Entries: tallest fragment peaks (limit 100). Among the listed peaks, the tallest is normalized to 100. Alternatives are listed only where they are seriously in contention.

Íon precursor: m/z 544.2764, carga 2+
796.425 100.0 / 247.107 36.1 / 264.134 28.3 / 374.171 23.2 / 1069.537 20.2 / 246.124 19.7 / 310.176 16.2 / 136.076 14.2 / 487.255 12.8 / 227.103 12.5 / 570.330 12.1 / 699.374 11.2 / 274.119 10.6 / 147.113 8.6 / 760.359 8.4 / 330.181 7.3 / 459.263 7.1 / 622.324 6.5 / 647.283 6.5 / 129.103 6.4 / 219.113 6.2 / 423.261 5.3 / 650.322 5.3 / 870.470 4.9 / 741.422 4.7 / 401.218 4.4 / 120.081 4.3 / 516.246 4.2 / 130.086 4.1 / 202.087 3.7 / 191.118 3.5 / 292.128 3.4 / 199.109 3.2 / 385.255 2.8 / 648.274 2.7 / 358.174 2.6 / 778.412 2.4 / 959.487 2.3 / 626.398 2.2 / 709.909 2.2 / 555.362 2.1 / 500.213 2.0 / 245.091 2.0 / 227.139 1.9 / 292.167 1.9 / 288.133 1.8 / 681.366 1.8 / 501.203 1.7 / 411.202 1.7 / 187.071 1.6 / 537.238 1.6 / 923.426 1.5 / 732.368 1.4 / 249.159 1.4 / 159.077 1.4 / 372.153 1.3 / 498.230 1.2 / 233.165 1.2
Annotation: {"147.11": "y1", "310.18": "y2", "423.26": "y3", "570.33": "y4", "699.37": "y5", "796.43": "y6", "959.49": "y7", "292.13": "b2", "129.10": "y1-H2O", "130.09": "y1-NH3", "292.17": "y2-H2O", "681.37": "y5-H2O", "778.41": "y6-H2O", "274.12": "b2-H2O", "372.15": "b3-NH3", "500.21": "b4-H2O", "501.20": "b4-NH3", "647.28": "b5-H2O", "923.43": "b7-H2O", "264.13": "a2", "199.11": "internal-PE-CO", "227.10": "internal-PE", "374.17": "internal-PEF", "487.26": "internal-PEFI", "537.24": "internal-YPEF", "650.32": "internal-PEFIY", "120.08": "immonium F", "136.08": "immonium Y"}
Best candidate: QYPEFIYK
Match confidence: confident
Alternative assignments: none in contention
Molecular formula: C54H74N10O14 | Precursor error: -0.3 ppm | Share of listed intensity explained: 65% | Bond coverage: 7 of 7 | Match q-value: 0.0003 | Residues the ladder does not order: none

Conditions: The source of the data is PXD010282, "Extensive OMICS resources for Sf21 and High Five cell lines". Organisms in this study: Spodoptera frugiperda and Trichoplusia ni. The sample: strain: High Five; material: cells; extract: tryptic peptides, high pH reversed-phase prefractionated; method: MaxQuant Andromeda peak list, HCD FTMS. Enzyme used for proteolysis: trypsin. Charge deconvolution was applied to those fragments whose charge was readable.